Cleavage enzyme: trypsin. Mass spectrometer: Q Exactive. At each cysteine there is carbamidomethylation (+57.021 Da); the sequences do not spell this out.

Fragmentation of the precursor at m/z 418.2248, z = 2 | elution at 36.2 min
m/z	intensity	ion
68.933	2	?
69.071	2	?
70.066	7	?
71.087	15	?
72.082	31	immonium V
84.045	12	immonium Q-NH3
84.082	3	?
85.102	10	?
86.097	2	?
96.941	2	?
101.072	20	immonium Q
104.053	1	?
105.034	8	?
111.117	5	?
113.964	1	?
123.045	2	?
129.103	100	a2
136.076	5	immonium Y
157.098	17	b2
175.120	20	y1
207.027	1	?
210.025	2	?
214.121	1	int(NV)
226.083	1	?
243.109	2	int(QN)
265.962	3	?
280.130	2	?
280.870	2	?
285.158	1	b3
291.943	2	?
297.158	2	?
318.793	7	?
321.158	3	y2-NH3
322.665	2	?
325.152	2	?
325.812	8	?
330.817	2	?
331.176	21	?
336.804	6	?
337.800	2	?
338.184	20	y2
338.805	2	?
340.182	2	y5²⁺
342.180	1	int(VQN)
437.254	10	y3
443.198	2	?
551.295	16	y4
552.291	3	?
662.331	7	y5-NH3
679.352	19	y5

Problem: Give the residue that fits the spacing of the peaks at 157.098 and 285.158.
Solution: Measured gap 128.060 versus residue mass 128.059: a match to glutamine (Q).

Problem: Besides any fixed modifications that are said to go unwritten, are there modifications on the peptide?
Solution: None to report.

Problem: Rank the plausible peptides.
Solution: GVQNVYR
Confidence in the match: 99%